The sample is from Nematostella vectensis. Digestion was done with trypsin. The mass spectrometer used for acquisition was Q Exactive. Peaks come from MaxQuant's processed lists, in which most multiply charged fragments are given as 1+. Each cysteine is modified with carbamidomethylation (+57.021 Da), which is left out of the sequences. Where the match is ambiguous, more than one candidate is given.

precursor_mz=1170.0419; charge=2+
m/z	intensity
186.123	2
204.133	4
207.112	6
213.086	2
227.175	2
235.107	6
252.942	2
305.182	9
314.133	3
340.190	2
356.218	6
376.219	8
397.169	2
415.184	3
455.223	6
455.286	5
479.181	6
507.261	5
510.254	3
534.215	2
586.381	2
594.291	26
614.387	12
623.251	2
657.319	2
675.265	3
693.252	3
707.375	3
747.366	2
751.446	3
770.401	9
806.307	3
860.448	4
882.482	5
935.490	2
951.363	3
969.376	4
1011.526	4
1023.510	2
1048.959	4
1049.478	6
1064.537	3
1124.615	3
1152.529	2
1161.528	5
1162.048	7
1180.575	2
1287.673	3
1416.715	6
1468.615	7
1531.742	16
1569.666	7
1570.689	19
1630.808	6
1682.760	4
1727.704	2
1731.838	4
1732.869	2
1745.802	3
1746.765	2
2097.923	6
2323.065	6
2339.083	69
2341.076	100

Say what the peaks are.
| m/z | ion |
|---|---|
| 204.133 | y2 +GK |
| 305.182 | y3 +T |
| 376.219 | y4 +A |
| 507.261 | y5 +M |
| 594.291 | y6 +S |
| 707.375 | y7 +I |
| 935.490 | y9 +DL |
| 1064.537 | y10 +E |
| 1468.615 | y13 +CED |
| 1569.666 | y14 +T |
| 1682.760 | y15 +I |
| 1048.959 | y19 2+ |
| 455.223 | b5 |
| 657.319 | b7 +TT |
| 770.401 | b8 +I |
| 1745.802 | b16 |
| 186.123 | y2-H2O |
| 1161.528 | parent-NH3 2+ |
| 2339.083 | parent |
| 314.133 | internal PDT |
| 415.184 | internal PDTT |

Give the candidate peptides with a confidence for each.
GGKPDTTITCEDEDLISMATGK
Match confidence: 99%
Competing matches: none found

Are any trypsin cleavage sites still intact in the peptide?
No missed sites.